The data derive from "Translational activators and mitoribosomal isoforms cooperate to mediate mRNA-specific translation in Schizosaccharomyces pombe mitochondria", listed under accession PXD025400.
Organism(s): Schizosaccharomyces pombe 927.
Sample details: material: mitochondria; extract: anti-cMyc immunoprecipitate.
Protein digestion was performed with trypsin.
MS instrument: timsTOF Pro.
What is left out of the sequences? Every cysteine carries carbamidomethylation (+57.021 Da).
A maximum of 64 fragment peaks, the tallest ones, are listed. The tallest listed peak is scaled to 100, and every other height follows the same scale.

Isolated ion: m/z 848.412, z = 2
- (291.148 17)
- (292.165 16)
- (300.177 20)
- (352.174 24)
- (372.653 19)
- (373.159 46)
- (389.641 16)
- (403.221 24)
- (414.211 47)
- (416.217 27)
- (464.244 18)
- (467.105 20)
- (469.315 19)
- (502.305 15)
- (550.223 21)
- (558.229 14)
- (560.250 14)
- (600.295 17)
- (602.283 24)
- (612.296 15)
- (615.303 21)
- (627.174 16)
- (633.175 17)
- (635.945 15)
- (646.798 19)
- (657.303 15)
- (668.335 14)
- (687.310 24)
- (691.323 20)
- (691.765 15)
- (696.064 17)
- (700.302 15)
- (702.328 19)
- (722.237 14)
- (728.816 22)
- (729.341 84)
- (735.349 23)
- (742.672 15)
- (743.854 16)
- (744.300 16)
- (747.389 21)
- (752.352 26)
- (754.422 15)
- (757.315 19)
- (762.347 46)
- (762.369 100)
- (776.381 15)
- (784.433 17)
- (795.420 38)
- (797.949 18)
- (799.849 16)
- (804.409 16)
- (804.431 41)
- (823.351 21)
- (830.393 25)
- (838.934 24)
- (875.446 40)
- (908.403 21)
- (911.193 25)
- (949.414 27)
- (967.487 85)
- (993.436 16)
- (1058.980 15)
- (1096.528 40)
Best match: NLWWEYGGSTVIDR
Estimated probability: 90%
Modifications: none
Explained intensity: 24%
Backbone bonds with an ion: 6 of 13
Source protein: L-type lectin-like domain-containing protein C126.08c (SPCC126.08c, O94401)
Residues: 43-56
Protein's organism: Schizosaccharomyces pombe
Neutral mass: 1694.809 Da
Stretches of unproven order: N1-W3, G8-T10, V11-R14
Peak assignments:
b3 414.21
y4 502.31
b4 600.30
b5 729.34
y7 747.39
y8 804.43
b7 949.41
y9 967.49
y10 1096.53